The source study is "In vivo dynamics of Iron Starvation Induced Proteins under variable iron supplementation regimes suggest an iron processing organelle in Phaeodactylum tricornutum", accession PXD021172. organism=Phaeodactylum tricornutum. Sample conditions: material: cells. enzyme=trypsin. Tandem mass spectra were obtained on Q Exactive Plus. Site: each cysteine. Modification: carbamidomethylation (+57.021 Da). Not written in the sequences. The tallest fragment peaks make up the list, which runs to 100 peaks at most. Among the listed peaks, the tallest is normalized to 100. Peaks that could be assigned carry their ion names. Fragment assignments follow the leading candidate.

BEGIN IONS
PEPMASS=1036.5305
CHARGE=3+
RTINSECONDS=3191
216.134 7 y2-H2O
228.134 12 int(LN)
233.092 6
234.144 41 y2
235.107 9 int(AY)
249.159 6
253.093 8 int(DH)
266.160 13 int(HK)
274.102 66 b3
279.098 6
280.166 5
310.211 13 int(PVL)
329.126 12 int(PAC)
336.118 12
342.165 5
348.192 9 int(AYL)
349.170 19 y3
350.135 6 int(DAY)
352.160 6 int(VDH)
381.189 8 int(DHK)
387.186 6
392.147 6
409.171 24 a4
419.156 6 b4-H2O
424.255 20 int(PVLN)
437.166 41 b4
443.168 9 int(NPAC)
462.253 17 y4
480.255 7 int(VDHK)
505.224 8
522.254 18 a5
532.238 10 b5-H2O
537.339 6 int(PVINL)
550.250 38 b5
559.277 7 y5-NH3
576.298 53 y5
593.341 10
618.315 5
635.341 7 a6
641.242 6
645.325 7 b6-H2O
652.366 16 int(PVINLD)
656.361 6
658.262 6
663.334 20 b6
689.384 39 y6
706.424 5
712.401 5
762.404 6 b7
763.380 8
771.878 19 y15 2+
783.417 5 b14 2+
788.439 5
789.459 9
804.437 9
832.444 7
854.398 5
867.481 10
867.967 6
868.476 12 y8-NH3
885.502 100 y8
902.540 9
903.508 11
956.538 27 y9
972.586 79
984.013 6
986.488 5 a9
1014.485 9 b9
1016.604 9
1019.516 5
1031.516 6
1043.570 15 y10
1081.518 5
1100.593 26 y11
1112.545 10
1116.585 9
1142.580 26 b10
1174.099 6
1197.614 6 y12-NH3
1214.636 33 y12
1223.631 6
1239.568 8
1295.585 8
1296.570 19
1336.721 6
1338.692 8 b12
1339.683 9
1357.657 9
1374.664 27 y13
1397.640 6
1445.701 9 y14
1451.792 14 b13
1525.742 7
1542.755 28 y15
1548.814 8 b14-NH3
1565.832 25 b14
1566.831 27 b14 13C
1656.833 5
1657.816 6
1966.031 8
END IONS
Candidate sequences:
  SDAYLLVDHKPVLNPACNGSAPVINLDSK - 99%
PTMs: only the fixed ones; Calculated monoisotopic mass: 3106.5757 Da; Precursor error: -2.0 ppm; Share of listed intensity explained: 71%; Bonds covered: 22 of 28; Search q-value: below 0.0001; Taxon: Phaeodactylum tricornutum; Neutral mass: 3106.570 Da; Residues whose order the peaks leave open: S1-A3, D8-H9, P11-V12, P22-V23, S28-K29